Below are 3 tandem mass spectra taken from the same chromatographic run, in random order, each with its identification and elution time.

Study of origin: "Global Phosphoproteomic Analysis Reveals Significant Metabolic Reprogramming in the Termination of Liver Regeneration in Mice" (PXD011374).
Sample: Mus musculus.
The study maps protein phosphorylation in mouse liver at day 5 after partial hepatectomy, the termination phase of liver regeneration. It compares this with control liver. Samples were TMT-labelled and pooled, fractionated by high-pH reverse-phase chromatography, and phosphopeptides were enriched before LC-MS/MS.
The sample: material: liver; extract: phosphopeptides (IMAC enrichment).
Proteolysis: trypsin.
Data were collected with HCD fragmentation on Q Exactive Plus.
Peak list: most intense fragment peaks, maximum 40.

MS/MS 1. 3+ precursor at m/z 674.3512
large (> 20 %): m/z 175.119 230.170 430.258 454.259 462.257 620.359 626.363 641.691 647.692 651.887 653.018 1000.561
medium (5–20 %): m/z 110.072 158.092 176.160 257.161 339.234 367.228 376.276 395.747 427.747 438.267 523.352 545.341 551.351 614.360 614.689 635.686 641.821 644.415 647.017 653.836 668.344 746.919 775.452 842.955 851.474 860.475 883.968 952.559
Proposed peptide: [+229.1629]-HAIM[+15.9949]RS[+79.9663]PQMVSAIVR 99%
Fragment matches: 175.119 y1 | 545.341 y5 | 644.415 y6 | 775.452 y7 | 1000.561 y9 | 367.228 b1 | 438.267 b2 | 551.351 b3 | 427.747 b5(2+) | 158.092 y1-17 | 257.161 y2-17 | 462.257 b6-98(2+) | 339.234 a1 | 523.352 a3 | 641.691 precursor-98(3+) | 653.018 precursor-64(3+) | 668.344 precursor-18(3+) | 110.072 imm(H) | 230.170 intact tag
tR = 37.3 min

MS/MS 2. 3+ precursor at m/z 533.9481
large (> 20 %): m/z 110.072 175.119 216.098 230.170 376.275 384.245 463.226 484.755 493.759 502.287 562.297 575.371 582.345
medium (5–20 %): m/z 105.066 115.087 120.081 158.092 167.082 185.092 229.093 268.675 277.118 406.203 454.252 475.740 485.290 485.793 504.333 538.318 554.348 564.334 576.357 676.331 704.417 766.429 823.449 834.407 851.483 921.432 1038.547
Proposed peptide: [+229.1629]-PGPTPSGTNVGSSGR 99%
Fragment matches: 175.119 y1 | 406.203 y4 | 463.226 y5 | 562.297 y6 | 676.331 y7 | 834.407 y9 | 921.432 y10 | 384.245 b2 | 582.345 b4 | 766.429 b6 | 823.449 b7 | 1038.547 b9 | 158.092 y1-17 | 564.334 b4-18 | 554.348 a4 | 167.082 PS-18 internal | 185.092 PS internal | 216.098 TN internal | 230.170 intact tag
tR = 27.8 min

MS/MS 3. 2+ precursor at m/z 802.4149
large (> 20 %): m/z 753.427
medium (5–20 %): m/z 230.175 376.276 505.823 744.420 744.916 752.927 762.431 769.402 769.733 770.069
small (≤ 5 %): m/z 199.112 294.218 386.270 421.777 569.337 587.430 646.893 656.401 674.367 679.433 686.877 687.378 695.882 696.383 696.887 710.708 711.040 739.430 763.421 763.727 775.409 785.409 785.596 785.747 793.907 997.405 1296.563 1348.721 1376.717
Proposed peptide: [+229.1629]-RNS[+79.9663]EEFGVK[+229.1629] 99%
Fragment matches: 376.276 y1 | 679.433 y4 | 386.270 b1 | 569.337 b3-98 | 753.427 precursor-98(2+) | 793.907 precursor-17(2+)
tR = 37.1 min